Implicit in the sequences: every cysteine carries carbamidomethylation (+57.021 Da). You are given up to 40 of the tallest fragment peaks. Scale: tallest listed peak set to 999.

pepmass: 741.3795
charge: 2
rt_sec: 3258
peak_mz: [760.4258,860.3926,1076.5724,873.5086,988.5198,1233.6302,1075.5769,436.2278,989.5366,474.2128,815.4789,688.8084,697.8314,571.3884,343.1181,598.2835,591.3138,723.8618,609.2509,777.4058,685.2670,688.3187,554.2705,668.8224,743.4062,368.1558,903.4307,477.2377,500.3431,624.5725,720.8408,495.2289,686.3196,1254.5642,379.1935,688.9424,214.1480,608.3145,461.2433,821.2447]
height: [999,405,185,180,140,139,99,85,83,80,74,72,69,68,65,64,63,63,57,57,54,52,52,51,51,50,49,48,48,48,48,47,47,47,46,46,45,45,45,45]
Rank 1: FTSASDIPVEFIR
Probability correct: 90%
Modifications: none; Elemental formula: C68H104N16O21; Precursor error: -7.9 ppm; Intensity explained: 39%; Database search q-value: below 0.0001; Precursor neutral mass: 1480.744 Da; Stretches of unproven order: F1-T2, S3-A4, S5-D6, P8-R13
Explained peaks: 760.4258: y6; 873.5086: y7; 1075.5769: y9; 1233.6302: y11; 609.2509: b6; 743.4062: y6-NH3; 608.3145: y11-H2O²⁺

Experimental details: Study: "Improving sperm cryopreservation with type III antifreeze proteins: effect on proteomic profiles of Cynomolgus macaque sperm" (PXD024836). Experimental condition: organism: Macaca fascicularis; material: sperm. The digest was prepared with trypsin. The instrument used was timsTOF Pro.